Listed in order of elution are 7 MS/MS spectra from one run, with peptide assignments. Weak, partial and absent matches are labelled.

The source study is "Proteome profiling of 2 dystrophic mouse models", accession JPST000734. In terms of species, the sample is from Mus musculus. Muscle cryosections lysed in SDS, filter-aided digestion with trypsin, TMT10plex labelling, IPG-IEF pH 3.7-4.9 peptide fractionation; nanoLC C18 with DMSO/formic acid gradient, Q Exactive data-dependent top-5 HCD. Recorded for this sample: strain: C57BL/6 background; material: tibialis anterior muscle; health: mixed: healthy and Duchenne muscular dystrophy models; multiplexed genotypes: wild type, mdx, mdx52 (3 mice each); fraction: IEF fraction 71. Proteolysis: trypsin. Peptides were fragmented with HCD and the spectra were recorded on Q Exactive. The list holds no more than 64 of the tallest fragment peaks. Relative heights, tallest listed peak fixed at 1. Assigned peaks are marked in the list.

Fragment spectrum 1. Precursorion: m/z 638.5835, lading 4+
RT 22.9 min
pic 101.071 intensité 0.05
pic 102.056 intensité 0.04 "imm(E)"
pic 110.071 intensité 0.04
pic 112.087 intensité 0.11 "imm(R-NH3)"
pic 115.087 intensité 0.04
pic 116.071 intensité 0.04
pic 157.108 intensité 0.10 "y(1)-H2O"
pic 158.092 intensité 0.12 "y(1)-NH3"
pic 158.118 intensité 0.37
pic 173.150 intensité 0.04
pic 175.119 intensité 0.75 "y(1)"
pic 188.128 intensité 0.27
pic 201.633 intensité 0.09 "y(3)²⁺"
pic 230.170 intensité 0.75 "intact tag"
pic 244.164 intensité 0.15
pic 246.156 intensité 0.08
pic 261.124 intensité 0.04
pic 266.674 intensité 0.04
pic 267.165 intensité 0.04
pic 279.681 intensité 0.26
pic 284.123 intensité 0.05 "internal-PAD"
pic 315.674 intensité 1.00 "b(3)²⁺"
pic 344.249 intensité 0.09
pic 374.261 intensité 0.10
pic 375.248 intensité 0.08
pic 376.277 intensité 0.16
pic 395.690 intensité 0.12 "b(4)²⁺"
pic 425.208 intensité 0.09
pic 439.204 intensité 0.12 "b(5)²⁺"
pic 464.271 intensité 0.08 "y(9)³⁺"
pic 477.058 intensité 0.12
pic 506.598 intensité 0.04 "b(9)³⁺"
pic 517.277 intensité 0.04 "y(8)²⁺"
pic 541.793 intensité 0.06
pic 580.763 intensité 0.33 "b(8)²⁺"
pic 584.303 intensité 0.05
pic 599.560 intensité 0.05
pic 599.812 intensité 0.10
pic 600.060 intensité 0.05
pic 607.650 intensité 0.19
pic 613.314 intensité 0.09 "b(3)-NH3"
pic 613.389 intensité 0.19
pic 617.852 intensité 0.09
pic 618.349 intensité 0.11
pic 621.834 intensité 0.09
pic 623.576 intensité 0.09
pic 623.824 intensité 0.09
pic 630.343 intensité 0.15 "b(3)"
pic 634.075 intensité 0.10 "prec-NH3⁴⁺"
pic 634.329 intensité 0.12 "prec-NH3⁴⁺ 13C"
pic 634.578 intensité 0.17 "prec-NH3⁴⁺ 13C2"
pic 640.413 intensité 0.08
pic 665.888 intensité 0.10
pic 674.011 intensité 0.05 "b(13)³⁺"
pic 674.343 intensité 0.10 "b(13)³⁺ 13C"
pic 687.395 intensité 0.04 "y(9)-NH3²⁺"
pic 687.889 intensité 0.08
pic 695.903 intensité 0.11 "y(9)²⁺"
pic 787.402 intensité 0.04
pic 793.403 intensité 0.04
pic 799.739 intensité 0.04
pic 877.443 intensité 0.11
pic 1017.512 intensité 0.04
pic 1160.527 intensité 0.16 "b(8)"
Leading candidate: [+229.1629]-REDC[+57.0215]SPADK[+229.1629]PYIEEARR as its M+1 isotope
Probability: 99%
PTMs: a TMT 6/10/11-plex tag on the N-terminus, carbamidomethylation on C4 and a TMT 6/10/11-plex tag on K9
Monoisotopic mass: 2549.3062 Da
Explained intensity: 56%
Bonds covered: 8 of 16
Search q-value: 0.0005
Source protein: Carboxymethylenebutenolidase homolog (Cmbl, Q8R1G2)
Residues: 219-235
Species: Mus musculus
Neutral mass: 2550.305 Da (M+1 peak)
Residues the ladder does not order: R1-D3, P6-D8, P10-E13, A15-R16

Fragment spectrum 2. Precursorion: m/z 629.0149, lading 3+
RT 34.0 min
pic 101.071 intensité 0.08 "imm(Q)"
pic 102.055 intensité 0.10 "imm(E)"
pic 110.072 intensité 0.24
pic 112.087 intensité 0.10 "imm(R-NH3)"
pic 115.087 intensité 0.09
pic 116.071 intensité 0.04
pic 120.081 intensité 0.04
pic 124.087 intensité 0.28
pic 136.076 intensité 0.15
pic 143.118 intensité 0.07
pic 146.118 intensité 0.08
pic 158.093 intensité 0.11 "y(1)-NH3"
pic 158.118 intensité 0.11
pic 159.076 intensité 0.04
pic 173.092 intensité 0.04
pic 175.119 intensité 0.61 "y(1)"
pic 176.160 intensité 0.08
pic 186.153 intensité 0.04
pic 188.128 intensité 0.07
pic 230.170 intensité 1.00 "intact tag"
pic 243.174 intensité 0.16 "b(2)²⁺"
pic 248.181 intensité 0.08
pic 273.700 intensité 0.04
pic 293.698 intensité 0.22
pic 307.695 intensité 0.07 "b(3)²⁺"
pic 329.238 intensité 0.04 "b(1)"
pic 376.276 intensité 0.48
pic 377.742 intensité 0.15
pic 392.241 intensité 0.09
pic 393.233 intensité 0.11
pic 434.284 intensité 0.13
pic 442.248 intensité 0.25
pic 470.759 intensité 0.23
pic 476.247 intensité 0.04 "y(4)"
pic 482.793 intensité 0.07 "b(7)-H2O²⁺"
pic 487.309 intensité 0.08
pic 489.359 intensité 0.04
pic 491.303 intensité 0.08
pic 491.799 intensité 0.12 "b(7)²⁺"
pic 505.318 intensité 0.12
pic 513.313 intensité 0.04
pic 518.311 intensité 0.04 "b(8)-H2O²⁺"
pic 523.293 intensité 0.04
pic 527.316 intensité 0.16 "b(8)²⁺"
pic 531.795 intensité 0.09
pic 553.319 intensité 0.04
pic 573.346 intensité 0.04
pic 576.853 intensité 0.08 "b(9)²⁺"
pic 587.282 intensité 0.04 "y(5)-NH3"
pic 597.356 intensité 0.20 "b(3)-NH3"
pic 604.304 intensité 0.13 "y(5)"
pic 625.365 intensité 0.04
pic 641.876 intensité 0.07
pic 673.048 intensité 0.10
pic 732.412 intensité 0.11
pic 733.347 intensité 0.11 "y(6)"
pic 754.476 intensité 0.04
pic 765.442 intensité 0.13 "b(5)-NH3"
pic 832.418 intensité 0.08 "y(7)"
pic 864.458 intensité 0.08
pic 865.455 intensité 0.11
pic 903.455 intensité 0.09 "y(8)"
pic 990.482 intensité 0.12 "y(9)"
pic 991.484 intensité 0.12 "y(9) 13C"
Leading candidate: [+229.1629]-VREPAISAVEQTAQ[+0.9840]R
Probability: 98%
PTMs: a TMT 6/10/11-plex tag on the N-terminus and deamidation on Q14
Monoisotopic mass: 1884.0268 Da
Error: -2.1 ppm
Explained intensity: 47%
Bonds covered: 10 of 14
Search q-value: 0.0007
Source protein: Titin (Ttn, A2ASS6)
Residues: 437-451
Species: Mus musculus
Neutral mass: 1884.023 Da
Residues the ladder does not order: P4-I6, T12-Q14

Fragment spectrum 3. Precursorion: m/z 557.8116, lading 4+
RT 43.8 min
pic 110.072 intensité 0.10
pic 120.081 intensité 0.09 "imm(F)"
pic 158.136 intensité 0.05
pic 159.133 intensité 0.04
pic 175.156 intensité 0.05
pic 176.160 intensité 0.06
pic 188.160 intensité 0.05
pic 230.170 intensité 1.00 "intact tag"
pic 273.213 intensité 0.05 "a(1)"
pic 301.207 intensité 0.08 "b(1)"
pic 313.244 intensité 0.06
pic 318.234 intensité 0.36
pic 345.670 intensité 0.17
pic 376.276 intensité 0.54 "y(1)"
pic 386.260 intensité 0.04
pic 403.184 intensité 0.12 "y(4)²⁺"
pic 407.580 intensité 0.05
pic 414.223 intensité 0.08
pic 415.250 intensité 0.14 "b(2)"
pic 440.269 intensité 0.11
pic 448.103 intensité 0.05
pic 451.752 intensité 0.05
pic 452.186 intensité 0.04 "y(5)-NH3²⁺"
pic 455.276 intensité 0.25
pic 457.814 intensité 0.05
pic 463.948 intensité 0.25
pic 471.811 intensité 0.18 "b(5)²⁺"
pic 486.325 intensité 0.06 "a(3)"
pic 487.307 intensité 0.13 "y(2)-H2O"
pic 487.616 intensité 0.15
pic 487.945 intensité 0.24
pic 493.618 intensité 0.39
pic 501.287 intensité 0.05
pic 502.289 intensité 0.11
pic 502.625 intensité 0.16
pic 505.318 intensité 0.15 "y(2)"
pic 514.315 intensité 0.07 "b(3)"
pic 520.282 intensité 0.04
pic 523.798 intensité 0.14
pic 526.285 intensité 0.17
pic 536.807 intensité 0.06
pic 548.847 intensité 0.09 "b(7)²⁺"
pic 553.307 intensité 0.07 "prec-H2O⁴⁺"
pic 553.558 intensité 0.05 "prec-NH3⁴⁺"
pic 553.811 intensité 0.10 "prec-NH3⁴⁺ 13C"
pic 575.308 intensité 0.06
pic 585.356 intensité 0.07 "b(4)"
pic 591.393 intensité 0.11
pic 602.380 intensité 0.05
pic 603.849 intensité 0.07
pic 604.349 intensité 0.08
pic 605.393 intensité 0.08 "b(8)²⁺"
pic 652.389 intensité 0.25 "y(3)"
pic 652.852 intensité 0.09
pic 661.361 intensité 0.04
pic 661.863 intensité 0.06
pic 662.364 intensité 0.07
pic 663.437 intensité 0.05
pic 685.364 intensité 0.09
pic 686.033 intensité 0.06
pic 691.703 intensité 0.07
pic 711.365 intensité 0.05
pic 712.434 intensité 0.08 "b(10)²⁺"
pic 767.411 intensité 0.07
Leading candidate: [+229.1629]-ANVAK[+229.1629]PGLVDDFEK[+229.1629] plus a calcium ion in place of two protons (+37.947 Da), site not determined
Probability: 90%
Source protein: ATP synthase peripheral stalk subunit d, mitochondrial (Atp5pd, Q9DCX2)
Residues: 59-72
Species: Mus musculus
Neutral mass: 2227.217 Da

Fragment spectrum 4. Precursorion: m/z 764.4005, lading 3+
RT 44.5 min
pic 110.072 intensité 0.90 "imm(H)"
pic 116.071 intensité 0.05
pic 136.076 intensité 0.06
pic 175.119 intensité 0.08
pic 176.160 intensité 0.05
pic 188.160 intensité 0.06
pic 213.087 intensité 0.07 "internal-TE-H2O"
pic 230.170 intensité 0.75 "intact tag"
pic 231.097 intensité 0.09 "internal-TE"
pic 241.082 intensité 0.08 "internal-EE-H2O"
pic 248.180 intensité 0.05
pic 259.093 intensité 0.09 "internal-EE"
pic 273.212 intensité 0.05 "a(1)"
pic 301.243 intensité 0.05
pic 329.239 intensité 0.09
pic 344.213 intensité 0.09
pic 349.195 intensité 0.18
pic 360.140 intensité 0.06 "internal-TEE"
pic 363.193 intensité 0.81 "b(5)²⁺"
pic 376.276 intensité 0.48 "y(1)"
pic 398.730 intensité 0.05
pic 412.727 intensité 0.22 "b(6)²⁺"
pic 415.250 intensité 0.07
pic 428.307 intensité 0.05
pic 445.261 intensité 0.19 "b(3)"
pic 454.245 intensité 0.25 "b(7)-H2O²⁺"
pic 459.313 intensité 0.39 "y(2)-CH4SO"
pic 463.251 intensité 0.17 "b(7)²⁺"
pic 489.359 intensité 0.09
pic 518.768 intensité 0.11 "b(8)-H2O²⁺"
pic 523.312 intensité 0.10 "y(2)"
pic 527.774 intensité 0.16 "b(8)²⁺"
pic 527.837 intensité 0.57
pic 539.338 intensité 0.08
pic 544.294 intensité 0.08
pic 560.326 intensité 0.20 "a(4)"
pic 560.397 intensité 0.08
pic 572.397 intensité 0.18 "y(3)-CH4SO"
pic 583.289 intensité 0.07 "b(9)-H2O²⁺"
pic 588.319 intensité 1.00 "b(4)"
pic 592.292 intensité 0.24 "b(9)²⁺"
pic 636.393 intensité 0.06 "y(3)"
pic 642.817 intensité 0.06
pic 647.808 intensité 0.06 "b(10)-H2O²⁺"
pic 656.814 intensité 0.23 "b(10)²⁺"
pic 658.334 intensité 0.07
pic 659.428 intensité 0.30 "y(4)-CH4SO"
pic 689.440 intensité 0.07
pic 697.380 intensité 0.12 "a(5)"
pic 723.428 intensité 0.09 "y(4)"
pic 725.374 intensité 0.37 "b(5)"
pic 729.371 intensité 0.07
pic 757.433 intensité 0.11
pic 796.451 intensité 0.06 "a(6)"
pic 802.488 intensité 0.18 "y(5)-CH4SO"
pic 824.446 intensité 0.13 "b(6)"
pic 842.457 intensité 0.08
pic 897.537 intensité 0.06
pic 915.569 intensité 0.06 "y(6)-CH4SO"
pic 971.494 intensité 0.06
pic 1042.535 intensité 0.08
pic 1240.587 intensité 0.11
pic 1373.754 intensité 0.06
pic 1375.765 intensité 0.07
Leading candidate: [+229.1629]-ASGE[+14.0157]HVTEEEIE[+14.0157]SLM[+15.9949]K[+229.1629]
Probability: 85%
PTMs: a TMT 6/10/11-plex tag on the N-terminus, methylation on E4, methylation on E12, oxidation on M15 and a TMT 6/10/11-plex tag on K16
Monoisotopic mass: 2290.1768 Da
Error: +1.2 ppm
Explained intensity: 75%
Bonds covered: 12 of 15
Source protein: Troponin C, skeletal muscle (Tnnc2, P20801)
Residues: 122-137
Species: Mus musculus
Neutral mass: 2290.180 Da
Residues the ladder does not order: A1-G3, I11-E12

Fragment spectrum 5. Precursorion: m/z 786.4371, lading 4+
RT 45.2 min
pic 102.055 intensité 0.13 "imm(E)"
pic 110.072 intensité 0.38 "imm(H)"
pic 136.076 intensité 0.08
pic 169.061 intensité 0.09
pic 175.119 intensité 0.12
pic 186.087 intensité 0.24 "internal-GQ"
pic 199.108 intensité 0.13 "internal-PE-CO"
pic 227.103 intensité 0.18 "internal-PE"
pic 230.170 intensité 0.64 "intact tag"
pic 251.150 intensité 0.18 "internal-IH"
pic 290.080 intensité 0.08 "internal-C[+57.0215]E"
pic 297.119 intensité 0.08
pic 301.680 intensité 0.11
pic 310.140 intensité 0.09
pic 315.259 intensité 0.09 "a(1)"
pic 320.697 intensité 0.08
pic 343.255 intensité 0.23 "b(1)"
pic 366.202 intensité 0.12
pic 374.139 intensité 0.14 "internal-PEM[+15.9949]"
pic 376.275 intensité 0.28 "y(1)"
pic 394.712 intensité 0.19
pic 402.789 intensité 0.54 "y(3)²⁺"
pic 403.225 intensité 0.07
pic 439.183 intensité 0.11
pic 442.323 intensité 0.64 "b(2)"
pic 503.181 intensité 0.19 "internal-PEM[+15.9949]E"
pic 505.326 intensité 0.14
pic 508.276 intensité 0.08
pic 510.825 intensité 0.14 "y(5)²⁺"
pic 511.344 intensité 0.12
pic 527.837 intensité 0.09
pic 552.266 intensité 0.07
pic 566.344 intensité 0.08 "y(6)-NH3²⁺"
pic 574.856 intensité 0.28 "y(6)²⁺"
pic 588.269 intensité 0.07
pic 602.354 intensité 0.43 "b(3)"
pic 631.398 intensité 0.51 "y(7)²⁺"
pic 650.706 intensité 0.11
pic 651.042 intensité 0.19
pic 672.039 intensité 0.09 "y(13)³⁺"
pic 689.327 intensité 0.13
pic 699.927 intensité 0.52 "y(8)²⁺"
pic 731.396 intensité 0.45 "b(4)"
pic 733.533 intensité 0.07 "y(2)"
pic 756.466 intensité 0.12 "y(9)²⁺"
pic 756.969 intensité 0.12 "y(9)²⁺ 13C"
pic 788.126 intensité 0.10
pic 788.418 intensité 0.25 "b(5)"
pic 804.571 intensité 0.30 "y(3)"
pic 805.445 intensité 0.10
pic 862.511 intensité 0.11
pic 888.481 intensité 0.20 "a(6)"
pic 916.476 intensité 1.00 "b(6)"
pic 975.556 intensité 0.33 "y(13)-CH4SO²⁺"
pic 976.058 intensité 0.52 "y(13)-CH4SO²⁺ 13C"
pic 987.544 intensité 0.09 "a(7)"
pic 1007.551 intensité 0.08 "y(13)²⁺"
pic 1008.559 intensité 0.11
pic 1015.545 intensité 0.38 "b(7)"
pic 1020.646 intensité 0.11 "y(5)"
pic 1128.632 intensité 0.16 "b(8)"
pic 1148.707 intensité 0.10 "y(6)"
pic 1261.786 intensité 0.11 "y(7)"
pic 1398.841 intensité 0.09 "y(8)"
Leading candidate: [+229.1629]-LVC[+57.0215]EGQVLPEM[+15.9949]EIHLQTDAK[+229.1629]K[+229.1629] as its M+1 isotope
Probability: 85%
Could also be: [+229.1629]-LVC[+57.0215]EGQVLP[+15.9949]EMEIHLQTDAK[+229.1629]K[+229.1629] as its M+1 isotope, 15%
PTMs: a TMT 6/10/11-plex tag on the N-terminus, carbamidomethylation on C3, oxidation on M11, a TMT 6/10/11-plex tag on K20 and a TMT 6/10/11-plex tag on K21
Monoisotopic mass: 3140.7182 Da
Explained intensity: 81%
Bonds covered: 16 of 20
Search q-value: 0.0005
Source protein: Heat shock protein 75 kDa, mitochondrial (Trap1, Q9CQN1)
Residues: 133-153
Species: Mus musculus
Neutral mass: 3141.719 Da (M+1 peak)
Residues the ladder does not order: P9-E12, T17-D18

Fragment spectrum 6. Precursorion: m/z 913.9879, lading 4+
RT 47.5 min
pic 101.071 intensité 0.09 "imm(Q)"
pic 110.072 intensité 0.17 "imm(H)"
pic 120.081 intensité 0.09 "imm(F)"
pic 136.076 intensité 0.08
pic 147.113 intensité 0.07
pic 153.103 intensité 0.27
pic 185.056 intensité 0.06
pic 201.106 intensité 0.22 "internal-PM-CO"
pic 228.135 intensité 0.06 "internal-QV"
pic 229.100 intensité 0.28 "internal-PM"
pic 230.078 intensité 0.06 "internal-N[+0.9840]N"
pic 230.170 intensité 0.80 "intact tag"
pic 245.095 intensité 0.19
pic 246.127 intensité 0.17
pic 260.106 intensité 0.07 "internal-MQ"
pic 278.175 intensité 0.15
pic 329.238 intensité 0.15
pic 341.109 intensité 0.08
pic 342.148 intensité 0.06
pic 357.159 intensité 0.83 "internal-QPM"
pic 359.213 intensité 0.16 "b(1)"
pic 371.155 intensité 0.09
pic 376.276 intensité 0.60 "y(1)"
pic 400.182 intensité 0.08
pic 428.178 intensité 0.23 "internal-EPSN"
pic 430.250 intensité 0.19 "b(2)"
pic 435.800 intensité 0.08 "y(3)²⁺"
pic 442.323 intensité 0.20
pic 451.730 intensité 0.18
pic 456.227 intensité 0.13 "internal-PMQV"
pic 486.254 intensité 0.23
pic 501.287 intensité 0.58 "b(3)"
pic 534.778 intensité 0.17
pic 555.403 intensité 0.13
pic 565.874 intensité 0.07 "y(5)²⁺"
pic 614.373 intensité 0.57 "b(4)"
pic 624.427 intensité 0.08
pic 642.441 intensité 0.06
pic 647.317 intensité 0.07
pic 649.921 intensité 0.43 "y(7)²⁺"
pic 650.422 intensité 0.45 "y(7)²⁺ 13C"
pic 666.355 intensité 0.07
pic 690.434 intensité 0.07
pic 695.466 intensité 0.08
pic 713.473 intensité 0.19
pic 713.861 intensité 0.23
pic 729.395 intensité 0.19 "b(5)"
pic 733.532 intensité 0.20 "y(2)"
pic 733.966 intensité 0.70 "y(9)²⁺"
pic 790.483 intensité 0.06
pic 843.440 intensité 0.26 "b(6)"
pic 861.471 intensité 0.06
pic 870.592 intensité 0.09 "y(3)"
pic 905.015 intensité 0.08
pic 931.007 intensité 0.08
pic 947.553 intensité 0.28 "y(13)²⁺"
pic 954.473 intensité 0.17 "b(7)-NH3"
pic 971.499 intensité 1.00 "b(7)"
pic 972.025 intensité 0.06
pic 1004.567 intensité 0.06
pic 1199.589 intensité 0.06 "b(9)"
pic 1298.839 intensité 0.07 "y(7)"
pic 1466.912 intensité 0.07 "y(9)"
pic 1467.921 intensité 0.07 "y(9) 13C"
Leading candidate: [+229.1629]-EAALN[+0.9840]NQPMQVMAEPSNEPAPALFHK[+229.1629]K[+229.1629] as its M+2 isotope
Probability: 90%
PTMs: a TMT 6/10/11-plex tag on the N-terminus, deamidation on N5, a TMT 6/10/11-plex tag on K26 and a TMT 6/10/11-plex tag on K27
Monoisotopic mass: 3649.9205 Da
Explained intensity: 72%
Bonds covered: 15 of 26
Source protein: Histone-lysine N-methyltransferase Smyd1 (Smyd1, P97443)
Residues: 463-489
Species: Mus musculus
Neutral mass: 3651.922 Da (M+2 peak)
Residues the ladder does not order: P8-M9, Q10-E14, P15-E18, P19-A20, P21-A22, L23-F24

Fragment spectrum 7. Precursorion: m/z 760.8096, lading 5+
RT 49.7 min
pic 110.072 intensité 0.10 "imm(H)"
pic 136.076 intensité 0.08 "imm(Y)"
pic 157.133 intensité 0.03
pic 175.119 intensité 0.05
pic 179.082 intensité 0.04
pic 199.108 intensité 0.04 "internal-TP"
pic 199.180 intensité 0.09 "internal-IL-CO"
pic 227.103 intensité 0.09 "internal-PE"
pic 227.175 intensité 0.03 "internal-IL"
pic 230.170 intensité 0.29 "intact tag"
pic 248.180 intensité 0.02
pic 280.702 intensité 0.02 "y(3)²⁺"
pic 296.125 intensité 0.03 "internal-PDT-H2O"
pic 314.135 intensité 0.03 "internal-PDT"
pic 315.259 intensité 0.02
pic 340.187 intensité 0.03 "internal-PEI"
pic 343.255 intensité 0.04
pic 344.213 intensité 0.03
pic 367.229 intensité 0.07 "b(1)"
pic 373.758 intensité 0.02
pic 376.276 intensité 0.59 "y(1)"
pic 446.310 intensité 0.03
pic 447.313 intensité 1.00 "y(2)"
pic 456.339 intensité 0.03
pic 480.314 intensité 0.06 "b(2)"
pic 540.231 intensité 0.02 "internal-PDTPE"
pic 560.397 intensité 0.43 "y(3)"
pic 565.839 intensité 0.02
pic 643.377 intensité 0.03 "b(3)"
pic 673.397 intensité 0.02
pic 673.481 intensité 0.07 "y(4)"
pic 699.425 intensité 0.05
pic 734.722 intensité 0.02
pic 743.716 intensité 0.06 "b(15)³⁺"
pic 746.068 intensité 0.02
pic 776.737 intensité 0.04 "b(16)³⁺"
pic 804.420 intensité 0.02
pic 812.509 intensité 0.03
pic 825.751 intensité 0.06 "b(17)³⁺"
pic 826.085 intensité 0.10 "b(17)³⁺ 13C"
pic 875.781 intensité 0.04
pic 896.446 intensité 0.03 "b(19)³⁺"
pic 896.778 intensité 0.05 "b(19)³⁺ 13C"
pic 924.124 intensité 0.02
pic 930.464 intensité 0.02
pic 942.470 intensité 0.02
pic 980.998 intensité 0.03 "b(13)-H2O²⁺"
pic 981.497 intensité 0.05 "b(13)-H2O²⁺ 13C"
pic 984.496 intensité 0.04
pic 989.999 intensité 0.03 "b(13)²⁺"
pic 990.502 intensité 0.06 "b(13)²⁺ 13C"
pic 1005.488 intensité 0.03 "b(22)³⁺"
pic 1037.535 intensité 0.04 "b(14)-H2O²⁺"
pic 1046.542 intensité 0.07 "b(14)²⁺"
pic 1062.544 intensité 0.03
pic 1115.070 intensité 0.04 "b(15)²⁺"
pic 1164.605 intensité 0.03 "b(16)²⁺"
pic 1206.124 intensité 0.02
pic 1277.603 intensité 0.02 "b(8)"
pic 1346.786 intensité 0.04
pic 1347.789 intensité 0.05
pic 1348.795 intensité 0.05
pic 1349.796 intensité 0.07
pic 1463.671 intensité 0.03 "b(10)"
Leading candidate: [+229.1629]-HLYTEAW[+31.9898]DADK[+229.1629]ASIHVM[+15.9949]PDTPEILLAK[+229.1629]
Probability: 70%
Could also be: [+229.1629]-HLYTEAW[+31.9898]DADK[+229.1629]ASIHVMPDTP[+15.9949]EILLAK[+229.1629], 5%; [+229.1629]-HLYTEAW[+31.9898]DADK[+229.1629]ASIHVMP[+15.9949]DTPEILLAK[+229.1629], 5%
Source protein: Nebulin (Neb, A0A571BF58)
Residues: 3931-3957
Species: Mus musculus
Neutral mass: 3799.012 Da